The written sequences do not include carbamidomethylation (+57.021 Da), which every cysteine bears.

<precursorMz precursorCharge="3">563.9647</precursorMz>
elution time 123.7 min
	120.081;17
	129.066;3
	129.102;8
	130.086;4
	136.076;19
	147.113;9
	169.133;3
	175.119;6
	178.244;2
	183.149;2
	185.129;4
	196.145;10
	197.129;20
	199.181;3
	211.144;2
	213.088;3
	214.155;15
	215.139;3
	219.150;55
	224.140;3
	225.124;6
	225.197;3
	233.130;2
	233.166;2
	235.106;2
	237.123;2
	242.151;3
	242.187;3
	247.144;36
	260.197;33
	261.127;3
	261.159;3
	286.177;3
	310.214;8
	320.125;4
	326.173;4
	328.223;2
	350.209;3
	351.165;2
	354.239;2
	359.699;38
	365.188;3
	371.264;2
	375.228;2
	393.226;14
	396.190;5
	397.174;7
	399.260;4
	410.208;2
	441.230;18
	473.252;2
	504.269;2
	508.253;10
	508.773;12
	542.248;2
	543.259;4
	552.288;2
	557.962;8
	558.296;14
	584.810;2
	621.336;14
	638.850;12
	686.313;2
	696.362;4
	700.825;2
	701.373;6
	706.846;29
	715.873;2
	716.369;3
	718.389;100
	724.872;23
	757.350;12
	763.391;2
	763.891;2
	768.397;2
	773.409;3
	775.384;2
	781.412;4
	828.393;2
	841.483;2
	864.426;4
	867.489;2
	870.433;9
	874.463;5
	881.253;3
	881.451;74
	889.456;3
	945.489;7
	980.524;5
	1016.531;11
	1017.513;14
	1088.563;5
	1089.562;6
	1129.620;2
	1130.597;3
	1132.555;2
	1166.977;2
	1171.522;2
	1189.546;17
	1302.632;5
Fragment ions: imm F at 120.081 | y1-H2O at 129.102 | y1-NH3 at 130.086 | y1 at 147.113 | a2 at 214.155 | b2-H2O at 224.140 | b2-NH3 at 225.124 | b2 at 242.151 | y2-H2O at 242.187 | y2 at 260.197 | int. GDF at 320.125 | y3 at 375.228 | b4-H2O at 396.190 | b4-NH3 at 397.174 | y8^2 at 473.252 | y4 at 504.269 | y9^2 at 508.773 | b5-H2O at 543.259 | parent-H2O^3 at 557.962 | parent-NH3^3 at 558.296 | b11-H2O^2 at 584.810 | y11^2 at 638.850 | y12^2 at 696.362 | b13-H2O^2 at 706.846 | y13-H2O^2 at 715.873 | y13-NH3^2 at 716.369 | y13^2 at 724.872 | b14-H2O^2 at 763.391 | b14-NH3^2 at 763.891 | y6 at 775.384 | y14^2 at 781.412 | y7 at 874.463 | y8 at 945.489 | y9 at 1016.531 | y10 at 1129.620
Peptide: QIGDFLAAVRDEDLK
Probability: 99%
Mods: none
Chemical formula: C74H120N20O25
Monoisotopic mass: 1688.8733 Da
Precursor mass error: -0.6 ppm
Explained intensity: 31%
Protein's organism: Caenorhabditis elegans
Order not fixed by the main ion series: R10-D11

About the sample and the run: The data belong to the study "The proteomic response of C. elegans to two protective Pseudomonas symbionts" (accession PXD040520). In terms of species, the sample is from Caenorhabditis elegans. Sample conditions: material: whole body; genotype: wild type; treatment: Escherichia coli OP50 (control); time: 12 h post L4 (young adult); medium: peptone-free medium plates. Protein digestion was performed with trypsin. Peptides were fragmented with HCD and the spectra were recorded on Orbitrap Fusion Lumos.